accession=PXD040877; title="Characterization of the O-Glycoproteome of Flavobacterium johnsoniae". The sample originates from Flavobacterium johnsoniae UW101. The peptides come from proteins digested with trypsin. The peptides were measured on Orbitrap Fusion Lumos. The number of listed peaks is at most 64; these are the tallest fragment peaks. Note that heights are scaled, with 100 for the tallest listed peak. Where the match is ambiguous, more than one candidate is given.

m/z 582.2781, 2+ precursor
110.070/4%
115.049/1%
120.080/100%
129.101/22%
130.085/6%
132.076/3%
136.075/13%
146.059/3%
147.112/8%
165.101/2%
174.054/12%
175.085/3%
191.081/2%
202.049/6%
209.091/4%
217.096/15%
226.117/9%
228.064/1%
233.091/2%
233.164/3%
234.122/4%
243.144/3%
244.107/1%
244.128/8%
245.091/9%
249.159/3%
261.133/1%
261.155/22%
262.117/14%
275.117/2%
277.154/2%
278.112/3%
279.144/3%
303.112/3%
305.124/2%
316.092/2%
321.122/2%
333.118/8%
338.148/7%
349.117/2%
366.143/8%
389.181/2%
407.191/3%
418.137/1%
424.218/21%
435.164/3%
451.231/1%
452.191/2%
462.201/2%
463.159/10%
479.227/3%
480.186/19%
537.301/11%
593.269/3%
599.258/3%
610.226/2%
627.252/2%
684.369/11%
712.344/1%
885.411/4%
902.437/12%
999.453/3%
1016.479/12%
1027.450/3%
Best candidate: FNW(+31.99)FLYNK
Conf.: probable
Modified residues: dioxidation on W3 | Formula: C58H74N12O14 | Precursor error: -2.7 ppm | Share of listed intensity explained: 77% | Protein match: 4Fe-4S ferredoxin, iron-sulfur binding domain protein (Fjoh_1635, A5FJF2) | Protein positions: 896-903 | Species: Flavobacterium johnsoniae | Observed mass: 1162.542 Da
What each peak is: 147.112 is y1 | 261.155 is y2 | 424.218 is y3 | 537.301 is y4 | 684.369 is y5 | 902.437 is y6 | 1016.479 is y7 | 262.117 is b2 | 480.186 is b3 | 627.252 is b4 | 129.101 is y1-H2O | 130.085 is y1-NH3 | 243.144 is y2-H2O | 244.128 is y2-NH3 | 407.191 is y3-NH3 | 244.107 is b2-H2O | 245.091 is b2-NH3 | 463.159 is b3-NH3 | 610.226 is b4-NH3 | 234.122 is a2 | 452.191 is a3 | 599.258 is a4 | 249.159 is int. LY-CO | 277.154 is int. LY | 278.112 is int. YN | 305.124 is int. NW(+31.99)-CO | 333.118 is int. NW(+31.99) | 338.148 is int. W(+31.99)F-CO | 366.143 is int. W(+31.99)F | 479.227 is int. W(+31.99)FL | 593.269 is int. NW(+31.99)FL | 120.080 is imm. F | 136.075 is imm. Y